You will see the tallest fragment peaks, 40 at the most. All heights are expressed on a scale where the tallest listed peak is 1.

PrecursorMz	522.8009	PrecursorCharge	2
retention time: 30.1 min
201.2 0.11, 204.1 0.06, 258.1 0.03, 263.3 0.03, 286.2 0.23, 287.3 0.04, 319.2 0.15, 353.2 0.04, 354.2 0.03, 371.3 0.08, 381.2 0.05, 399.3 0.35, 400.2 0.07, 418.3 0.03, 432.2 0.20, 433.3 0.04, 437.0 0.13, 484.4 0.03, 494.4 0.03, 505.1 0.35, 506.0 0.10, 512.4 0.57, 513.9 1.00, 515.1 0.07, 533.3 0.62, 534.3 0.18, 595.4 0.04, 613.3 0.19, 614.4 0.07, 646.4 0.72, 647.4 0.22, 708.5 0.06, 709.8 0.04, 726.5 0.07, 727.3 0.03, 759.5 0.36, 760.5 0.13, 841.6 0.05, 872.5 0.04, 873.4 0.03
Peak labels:
204.1: y2
319.2: y3
432.2: y4
533.3: y5
646.4: y6
759.5: y7
872.5: y8
437.0: y8(2+)
286.2: b3
399.3: b4
512.4: b5
613.3: b6
726.5: b7
841.6: b8
381.2: b4-H2O
595.4: b6-H2O
708.5: b7-H2O
258.1: a3
484.4: a5
371.3: a4 or y7-H2O(2+)
513.9: precursor-H2O(2+)
400.2: b4 iso1
433.3: y4 iso1
534.3: y5 iso1
614.4: b6 iso1
647.4: y6 iso1
727.3: b7 iso1
760.5: y7 iso1
873.4: y8 iso1
Best hit: GDILLTIDGK
Chance of being right: 0.99
Modified residues: none
Calculated mass: 1043.5863 Da
Mass error: +0.9 ppm
Neutral mass: 1043.587 Da
Residues the ladder does not order: G1-D2, G9-K10

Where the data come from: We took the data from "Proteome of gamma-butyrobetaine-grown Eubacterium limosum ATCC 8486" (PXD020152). Origin (species): Eubacterium limosum. Sample details: strain: ATCC 8486; genome: CP019962.1; material: cells; treatment: gamma-butyrobetaine as growth substrate; dose: 50 mM; medium: defined anaerobic low salt medium. Digestion was done with trypsin. The instrument in this experiment was Orbitrap Fusion. Low-resolution MS/MS; allow 0.5 m/z on fragment masses.